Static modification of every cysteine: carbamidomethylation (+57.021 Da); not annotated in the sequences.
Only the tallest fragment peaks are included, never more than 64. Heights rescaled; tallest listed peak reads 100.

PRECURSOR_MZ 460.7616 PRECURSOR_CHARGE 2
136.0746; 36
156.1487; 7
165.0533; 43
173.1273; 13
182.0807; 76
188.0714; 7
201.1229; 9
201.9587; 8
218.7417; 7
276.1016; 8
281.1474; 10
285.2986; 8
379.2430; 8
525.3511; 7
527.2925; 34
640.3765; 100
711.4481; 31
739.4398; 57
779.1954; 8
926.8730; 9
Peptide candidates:
* DLRAAIVY (confidence 80%)
* none of these (confidence 20%)
Precursor neutral mass: 919.509 Da
What each peak is: imm. Y (136.07), y1 (182.08), a2 (201.12), y2 (281.15), b5 (527.29), b6 (640.38), a7 (711.45), b7 (739.44)

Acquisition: Cleavage enzyme: chymotrypsin. Fragment spectra were generated by HCD and measured on Q Exactive.